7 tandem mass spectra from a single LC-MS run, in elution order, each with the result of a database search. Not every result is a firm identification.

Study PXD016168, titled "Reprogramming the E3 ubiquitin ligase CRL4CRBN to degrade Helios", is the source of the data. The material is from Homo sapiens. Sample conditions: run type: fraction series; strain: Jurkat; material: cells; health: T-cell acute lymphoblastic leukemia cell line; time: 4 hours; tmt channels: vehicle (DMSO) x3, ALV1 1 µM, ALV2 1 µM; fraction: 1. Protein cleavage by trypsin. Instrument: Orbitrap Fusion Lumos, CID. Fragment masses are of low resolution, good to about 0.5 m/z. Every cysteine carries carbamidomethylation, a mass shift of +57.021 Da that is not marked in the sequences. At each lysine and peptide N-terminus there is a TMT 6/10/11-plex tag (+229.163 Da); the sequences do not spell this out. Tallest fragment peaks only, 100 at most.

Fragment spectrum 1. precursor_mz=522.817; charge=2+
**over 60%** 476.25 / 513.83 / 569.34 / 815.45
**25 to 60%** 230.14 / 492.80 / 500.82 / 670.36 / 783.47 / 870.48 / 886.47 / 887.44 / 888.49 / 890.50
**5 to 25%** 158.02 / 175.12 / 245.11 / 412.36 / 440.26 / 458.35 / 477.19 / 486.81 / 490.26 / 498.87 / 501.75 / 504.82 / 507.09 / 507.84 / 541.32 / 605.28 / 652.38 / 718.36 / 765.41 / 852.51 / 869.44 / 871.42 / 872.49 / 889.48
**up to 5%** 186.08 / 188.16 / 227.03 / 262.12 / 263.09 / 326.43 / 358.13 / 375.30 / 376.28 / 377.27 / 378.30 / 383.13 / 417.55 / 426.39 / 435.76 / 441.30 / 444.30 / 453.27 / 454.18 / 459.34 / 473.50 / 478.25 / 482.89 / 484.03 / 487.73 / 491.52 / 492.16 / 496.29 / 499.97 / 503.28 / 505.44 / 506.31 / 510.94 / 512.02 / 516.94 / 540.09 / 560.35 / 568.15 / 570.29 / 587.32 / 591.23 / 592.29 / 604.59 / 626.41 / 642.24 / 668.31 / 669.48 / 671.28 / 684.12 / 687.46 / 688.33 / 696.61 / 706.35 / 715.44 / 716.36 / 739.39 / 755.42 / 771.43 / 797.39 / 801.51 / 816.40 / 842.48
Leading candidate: PLETLSR
Estimated confidence: almost certain, 98%
Fragment assignments:
y1-NH3	158.02
y1	175.12
y2-NH3	245.11
y2	262.12
y3-NH3	358.13
y3	375.30
a2	412.36
b2	440.26
b2 13C	441.30
y4	476.25
y4 13C	477.19
precursor-H2O++	513.83
a3	541.32
b3	569.34
b3 13C	570.29
y5-H2O	587.32
y5	605.28
b4-H2O	652.38
b4	670.36
b4 13C	671.28
y6	718.36
b5-H2O	765.41
b5	783.47
b6-H2O	852.51
b6	870.48
b6 13C	871.42

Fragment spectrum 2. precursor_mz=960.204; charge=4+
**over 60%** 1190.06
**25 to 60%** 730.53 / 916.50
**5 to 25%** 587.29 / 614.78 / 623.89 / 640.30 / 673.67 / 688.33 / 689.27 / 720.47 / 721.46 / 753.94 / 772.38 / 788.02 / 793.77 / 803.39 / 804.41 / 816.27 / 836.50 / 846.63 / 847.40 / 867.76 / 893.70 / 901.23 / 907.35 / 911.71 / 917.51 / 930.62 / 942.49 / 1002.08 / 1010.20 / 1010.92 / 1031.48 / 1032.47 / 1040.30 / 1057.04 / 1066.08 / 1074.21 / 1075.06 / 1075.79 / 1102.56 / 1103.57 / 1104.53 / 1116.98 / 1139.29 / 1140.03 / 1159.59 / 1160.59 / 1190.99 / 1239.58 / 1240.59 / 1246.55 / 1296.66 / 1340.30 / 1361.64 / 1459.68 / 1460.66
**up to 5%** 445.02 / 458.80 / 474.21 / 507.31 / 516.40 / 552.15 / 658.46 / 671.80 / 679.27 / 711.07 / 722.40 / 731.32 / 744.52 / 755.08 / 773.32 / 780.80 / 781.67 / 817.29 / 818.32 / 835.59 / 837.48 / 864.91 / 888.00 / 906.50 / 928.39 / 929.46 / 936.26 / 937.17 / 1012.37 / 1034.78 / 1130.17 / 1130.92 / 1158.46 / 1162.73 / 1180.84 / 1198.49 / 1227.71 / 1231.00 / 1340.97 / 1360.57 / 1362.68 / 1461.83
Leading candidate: DELTDLDQSNVTEETPEGEEHHPVADTEN[Deamidated]K
Estimated confidence: more likely than not, 80%
Fragment assignments:
b2	474.21
b3	587.29
y15+++	640.30
b4	688.33
y4	721.46
y4 13C	722.40
b11++	730.53
y19+++	793.77
b5	803.39
b5 13C	804.41
y5	836.50
y6	907.35
b6	916.50
b6 13C	917.51
y16++	1010.92
b7	1031.48
b7 13C	1032.47
y17-H2O++	1066.08
y17++	1075.06
y8	1103.57
y8 13C	1104.53
b8	1159.59
b8 13C	1160.59
y19++	1190.06
y20++	1239.58
b9	1246.55
y21++	1296.66
y22++	1340.30
b11	1459.68

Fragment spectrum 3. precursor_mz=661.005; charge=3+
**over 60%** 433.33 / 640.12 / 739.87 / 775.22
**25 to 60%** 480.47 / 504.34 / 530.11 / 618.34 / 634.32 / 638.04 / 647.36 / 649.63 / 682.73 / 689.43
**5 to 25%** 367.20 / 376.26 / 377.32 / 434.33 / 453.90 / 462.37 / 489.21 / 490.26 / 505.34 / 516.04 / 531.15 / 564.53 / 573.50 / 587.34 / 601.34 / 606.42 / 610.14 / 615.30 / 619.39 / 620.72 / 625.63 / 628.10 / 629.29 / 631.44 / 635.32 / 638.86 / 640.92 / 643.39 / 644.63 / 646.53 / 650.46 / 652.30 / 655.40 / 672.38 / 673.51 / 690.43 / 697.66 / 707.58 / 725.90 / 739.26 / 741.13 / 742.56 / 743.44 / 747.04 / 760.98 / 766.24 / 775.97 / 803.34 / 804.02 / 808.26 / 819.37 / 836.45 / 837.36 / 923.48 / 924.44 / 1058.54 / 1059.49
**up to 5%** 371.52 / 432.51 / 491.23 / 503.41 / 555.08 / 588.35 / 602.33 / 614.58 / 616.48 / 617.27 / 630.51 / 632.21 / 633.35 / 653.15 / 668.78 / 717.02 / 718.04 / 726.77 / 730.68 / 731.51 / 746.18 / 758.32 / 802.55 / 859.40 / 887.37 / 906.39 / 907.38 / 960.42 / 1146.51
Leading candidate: HYGPGW[Dioxidation]VSM[Oxidation]ANAGK
Estimated confidence: highly likely, 90%
Fragment assignments:
b1	367.20
y1	376.26
y1 13C	377.32
y2	433.33
y2 13C	434.33
y7++	462.37
b6++	480.47
y3	504.34
y3 13C	505.34
b7++	530.11
b8++	573.50
b3	587.34
y4-NH3	601.34
y4	618.34
b9-H2O++	638.04
y10++	649.63
y5-NH3	672.38
b10++	682.73
y5	689.43
b11++	739.26
b12++	775.22
b13++	803.34
y6-NH3	819.37
y6	836.45
y7	923.48
y7 13C	924.44
b7	1058.54

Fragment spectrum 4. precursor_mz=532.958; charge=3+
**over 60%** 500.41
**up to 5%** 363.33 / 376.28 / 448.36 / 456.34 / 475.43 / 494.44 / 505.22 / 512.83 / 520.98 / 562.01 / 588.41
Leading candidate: SS[Phospho]MSGLHLVK
Estimated confidence: less likely, 30%
Not ruled out: SSMS[Phospho]GLHLVK [less likely, 30%]; S[Phospho]SMSGLHLVK [less likely, 25%]
Fragment assignments under the best match:
y2	475.43
precursor-H3PO4+++	500.41
b8-H3PO4++	512.83

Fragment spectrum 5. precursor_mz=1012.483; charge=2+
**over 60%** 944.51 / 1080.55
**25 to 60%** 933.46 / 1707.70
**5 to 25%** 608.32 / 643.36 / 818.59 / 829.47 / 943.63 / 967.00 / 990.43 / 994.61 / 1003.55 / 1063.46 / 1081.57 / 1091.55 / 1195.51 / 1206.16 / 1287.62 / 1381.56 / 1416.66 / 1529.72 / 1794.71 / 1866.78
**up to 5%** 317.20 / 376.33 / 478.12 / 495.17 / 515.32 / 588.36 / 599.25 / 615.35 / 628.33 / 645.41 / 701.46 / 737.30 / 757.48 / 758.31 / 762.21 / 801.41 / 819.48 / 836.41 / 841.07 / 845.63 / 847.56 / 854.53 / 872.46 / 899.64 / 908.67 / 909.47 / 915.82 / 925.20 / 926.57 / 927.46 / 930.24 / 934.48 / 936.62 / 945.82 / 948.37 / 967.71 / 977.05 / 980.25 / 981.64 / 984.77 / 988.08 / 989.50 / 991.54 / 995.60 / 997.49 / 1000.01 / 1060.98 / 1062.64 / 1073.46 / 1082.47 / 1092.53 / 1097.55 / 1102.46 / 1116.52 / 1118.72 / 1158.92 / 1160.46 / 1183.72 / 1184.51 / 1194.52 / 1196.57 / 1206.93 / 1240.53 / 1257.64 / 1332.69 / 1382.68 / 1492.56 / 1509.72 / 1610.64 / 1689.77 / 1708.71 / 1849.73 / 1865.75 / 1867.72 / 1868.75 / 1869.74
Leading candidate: SPTQWDFPVELCCR
Estimated confidence: almost certain, 99%
Fragment assignments:
b1	317.20
y3	495.17
b3	515.32
y4	608.32
b4	643.36
y5	737.30
a5	801.41
b5	829.47
y6	836.41
y13++	854.53
b6-H2O	926.57
y7	933.46
y7 13C	934.48
b6	944.51
precursor-H2O++	1003.55
y8	1080.55
y8 13C	1081.57
b7	1091.55
b7 13C	1092.53
y9	1195.51
y9 13C	1196.57
b9	1287.62
y10	1381.56
y10 13C	1382.68
b10	1416.66
y11-NH3	1492.56
y11	1509.72
b11	1529.72
y12	1610.64
y13	1707.70
y13 13C	1708.71

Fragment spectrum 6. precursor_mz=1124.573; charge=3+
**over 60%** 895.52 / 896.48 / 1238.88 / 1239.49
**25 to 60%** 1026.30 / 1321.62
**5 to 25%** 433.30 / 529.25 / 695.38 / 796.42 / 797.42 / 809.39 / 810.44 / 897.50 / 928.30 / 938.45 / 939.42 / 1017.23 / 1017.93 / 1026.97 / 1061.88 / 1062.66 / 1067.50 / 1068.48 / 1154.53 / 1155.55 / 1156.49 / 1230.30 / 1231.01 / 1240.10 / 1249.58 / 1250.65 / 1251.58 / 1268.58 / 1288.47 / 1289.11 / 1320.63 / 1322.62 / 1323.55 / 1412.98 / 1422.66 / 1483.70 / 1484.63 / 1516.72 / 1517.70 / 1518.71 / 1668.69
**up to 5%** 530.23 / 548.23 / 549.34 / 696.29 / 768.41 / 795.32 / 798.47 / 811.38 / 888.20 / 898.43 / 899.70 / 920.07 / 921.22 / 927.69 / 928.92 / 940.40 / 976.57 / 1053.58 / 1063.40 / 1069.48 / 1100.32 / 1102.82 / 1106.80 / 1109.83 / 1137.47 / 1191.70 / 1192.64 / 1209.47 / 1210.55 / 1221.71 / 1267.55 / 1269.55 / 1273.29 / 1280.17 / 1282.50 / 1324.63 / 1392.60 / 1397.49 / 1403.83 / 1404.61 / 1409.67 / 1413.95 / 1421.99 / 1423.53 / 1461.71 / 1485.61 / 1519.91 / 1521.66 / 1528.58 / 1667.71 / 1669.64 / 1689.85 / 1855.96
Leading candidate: SPDPGIVPQEAPVGNSLSELSEEN[Deamidated]FDGK
Estimated confidence: about even, 50%
Not ruled out: SPDPGIVPQEAPVGN[Deamidated]SLSELSEENFDGK [less likely, 25%]; SPDPGIVPQEAPVGNSLSELSEENFDGK picked at isotope +1 [less likely, 5%]
Fragment assignments under the best match:
y2	433.30
b3	529.25
y3	548.23
y4	695.38
y4 13C	696.29
a6	768.41
b6	796.42
b6 13C	797.42
y5	810.44
y5 13C	811.38
b7	895.52
b7 13C	896.48
y17++	1026.30
y18++	1061.88
y8-H2O	1137.47
y8	1155.55
y8 13C	1156.49
y21-H2O++	1230.30
y21++	1239.49
b10	1249.58
y9-H2O	1250.65
y9	1268.58
y9 13C	1269.55
y22++	1289.11
b11	1320.63
b25++	1412.98
y25++	1422.66
y11	1484.63
y11 13C	1485.61
b13	1516.72
y15	1855.96

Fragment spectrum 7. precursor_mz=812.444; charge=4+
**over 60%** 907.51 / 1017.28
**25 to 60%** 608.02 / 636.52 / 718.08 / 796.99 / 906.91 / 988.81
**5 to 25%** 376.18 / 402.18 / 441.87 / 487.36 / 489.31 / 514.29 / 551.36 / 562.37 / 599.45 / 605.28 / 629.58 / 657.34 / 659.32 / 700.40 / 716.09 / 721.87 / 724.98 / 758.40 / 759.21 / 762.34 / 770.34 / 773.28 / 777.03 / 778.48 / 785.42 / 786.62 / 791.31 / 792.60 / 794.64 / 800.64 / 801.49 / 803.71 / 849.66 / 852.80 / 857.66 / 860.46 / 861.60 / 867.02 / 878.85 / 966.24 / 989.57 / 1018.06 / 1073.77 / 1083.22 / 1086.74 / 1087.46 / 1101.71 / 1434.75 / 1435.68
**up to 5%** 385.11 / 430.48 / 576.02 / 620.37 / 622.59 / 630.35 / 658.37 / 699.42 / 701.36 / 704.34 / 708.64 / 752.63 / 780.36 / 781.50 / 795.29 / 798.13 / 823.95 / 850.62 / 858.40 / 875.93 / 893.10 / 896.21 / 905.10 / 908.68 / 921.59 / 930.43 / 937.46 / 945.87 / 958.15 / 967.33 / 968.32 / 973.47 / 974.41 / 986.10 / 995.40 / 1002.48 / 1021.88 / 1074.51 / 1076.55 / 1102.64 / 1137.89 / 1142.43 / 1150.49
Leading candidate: NVASVCLQIGYPTVASVPHSIIN[Deamidated]GYK
Estimated confidence: more likely than not, 65%
Fragment assignments:
y1	376.18
b7++	487.36
b3	514.29
b8++	551.36
y15+++	605.28
b9++	608.02
b10++	636.52
b5	700.40
b5 13C	701.36
y18+++	716.09
b11++	718.08
y12++	758.40
y14-H2O++	849.66
b6	860.46
b6 13C	861.60
y15++	906.91
y6	937.46
b7	973.47
y16++	988.81
y17++	1017.28
y18++	1073.77
b8	1101.71
b8 13C	1102.64
b11	1434.75
b11 13C	1435.68